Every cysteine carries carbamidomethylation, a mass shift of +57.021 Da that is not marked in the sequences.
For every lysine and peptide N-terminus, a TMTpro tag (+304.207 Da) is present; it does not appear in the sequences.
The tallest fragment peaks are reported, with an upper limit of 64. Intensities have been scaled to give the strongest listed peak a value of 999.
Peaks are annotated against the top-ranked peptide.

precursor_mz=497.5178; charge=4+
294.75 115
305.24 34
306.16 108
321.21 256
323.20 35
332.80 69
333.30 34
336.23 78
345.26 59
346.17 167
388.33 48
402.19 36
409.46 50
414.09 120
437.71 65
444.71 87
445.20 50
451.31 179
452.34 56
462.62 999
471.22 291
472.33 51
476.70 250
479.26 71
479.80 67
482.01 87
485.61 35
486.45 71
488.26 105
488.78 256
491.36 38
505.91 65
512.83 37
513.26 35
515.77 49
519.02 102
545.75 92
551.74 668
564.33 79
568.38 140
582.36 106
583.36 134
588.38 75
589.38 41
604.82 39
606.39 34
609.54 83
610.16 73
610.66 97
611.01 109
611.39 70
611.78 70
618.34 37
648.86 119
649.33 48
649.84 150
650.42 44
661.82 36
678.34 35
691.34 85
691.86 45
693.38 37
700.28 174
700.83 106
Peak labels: y1 +K = 451.31 | y2 +H = 588.38 | y2++ = 294.75 | y10++ = 648.86 | b3 +RDD = 691.34 | b9++ = 568.38 | b10++ +Y = 649.84 | b11++ +T = 700.28 | y1 13C = 452.34
Ranking:
- RDDVSGSGGYTHK: firm
PTMs: only the fixed ones | Formula: C72[13C]14H137N21[15N]4O28 | Monoisotopic mass: 1986.0416 Da | Explained intensity: 15% | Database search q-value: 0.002

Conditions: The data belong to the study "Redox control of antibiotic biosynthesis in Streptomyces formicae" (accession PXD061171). The sample was taken from Streptomyces formicae. Recorded for this sample: material: whole-cell biomass; medium: SFM agar; time: 5 days growth. The sample was digested using trypsin. Spectra from Orbitrap Eclipse, fragmentation method CID. Fragment tolerance: 0.5 m/z.